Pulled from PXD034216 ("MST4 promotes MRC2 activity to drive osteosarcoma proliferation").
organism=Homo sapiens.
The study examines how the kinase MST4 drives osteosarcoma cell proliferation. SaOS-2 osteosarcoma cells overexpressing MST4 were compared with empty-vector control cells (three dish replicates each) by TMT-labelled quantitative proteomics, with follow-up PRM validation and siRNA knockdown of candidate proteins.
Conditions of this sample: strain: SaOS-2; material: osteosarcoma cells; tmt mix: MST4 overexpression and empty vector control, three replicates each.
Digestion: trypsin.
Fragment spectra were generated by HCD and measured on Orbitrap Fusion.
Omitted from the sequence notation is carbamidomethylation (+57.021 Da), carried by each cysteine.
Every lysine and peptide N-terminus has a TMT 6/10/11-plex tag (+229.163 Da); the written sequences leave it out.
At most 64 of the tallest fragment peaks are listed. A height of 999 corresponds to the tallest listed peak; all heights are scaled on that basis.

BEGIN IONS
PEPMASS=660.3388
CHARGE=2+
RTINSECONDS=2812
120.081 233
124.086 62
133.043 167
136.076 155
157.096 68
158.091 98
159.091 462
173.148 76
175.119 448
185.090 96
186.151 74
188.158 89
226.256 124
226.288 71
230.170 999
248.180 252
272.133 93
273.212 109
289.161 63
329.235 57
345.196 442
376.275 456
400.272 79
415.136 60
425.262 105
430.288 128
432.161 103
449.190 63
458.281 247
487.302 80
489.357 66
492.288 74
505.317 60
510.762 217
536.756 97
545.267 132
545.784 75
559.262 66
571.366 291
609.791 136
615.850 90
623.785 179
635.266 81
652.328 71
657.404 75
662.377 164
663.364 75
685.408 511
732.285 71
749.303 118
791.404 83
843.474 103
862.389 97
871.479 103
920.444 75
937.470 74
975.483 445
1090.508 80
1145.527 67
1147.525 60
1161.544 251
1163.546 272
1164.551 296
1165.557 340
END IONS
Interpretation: DLLNWCNR
How sure: 99%
Calculated monoisotopic mass: 1318.6655 Da
Explained intensity: 48%
Bonds covered: 7 of 7
Order not shown by the fragments: none
Fragment ions:
- 175.119: y1
- 289.161: y2
- 449.190: y3
- 635.266: y4
- 749.303: y5
- 862.389: y6
- 975.483: y7
- 345.196: b1
- 458.281: b2
- 571.366: b3
- 685.408: b4
- 871.479: b5
- 158.091: y1-NH3
- 272.133: y2-NH3
- 432.161: y3-NH3
- 732.285: y5-NH3
- 430.288: a2
- 133.043: imm. C(cam)
- 159.091: imm. W
- 230.170: tag ion